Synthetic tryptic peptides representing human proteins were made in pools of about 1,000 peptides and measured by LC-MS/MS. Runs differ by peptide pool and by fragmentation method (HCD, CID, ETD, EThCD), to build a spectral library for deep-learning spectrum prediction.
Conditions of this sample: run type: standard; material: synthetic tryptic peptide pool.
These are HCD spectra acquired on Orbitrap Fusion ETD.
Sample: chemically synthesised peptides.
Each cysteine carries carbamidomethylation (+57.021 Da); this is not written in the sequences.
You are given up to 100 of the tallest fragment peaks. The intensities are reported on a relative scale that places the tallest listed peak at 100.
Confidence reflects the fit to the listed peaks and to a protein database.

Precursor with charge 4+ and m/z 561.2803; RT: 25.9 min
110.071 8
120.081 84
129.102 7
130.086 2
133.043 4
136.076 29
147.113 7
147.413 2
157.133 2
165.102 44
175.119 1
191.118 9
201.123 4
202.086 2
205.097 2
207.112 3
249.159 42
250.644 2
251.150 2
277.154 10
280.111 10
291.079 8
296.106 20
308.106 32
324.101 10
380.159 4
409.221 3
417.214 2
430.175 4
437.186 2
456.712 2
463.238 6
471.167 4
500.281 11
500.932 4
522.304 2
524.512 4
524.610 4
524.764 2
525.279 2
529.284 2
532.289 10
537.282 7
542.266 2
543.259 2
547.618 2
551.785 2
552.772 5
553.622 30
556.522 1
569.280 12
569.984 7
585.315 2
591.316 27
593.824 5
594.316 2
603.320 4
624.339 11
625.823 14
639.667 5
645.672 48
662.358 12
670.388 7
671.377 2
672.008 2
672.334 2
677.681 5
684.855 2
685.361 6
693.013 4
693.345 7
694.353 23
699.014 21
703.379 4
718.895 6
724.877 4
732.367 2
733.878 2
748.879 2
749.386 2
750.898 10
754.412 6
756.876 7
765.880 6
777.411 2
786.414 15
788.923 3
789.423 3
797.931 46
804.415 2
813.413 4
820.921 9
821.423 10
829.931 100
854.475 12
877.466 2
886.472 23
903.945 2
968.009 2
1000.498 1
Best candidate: FCYISALHIHQRVHM[Oxidation]GEK
Confidence: 99%
Formula: C99H152N30O26S2; Precursor mass error: -0.6 ppm; Explained intensity: 77%; Backbone bonds with an ion: 11 of 17
Fragment ions: {"147.11": "y1", "1000.50": "y8", "569.28": "y9 2+", "625.82": "y10 2+", "694.35": "y11 2+", "463.24": "y11 3+", "750.90": "y12 2+", "500.93": "y12 3+", "786.41": "y13 2+", "524.61": "y13 3+", "829.93": "y14 2+", "553.62": "y14 3+", "886.47": "y15 2+", "591.32": "y15 3+", "968.01": "y16 2+", "645.67": "y16 3+", "699.01": "y17 3+", "524.51": "y17 4+", "308.11": "b2", "471.17": "b3", "129.10": "y1-H2O", "130.09": "y1-NH3", "537.28": "y9-CH4SO 2+", "593.82": "y10-CH4SO 2+", "662.36": "y11-CH4SO 2+", "718.90": "y12-CH4SO 2+", "754.41": "y13-CH4SO 2+", "777.41": "y13-H2O 2+", "797.93": "y14-CH4SO 2+", "820.92": "y14-H2O 2+", "821.42": "y14-NH3 2+", "854.48": "y15-CH4SO 2+", "877.47": "y15-H2O 2+", "804.42": "b13-H2O 2+", "280.11": "a2", "201.12": "internal IS", "249.16": "internal YI-CO", "251.15": "internal LH", "277.15": "internal YI", "296.11": "internal CY-CO", "324.10": "internal CY", "409.22": "internal SALH", "437.19": "internal CYI", "110.07": "imm(H)", "120.08": "imm(F)", "133.04": "imm(C(cam))", "136.08": "imm(Y)", "524.76": "y17 4+ iso1", "594.32": "y10-CH4SO 2+ iso1"}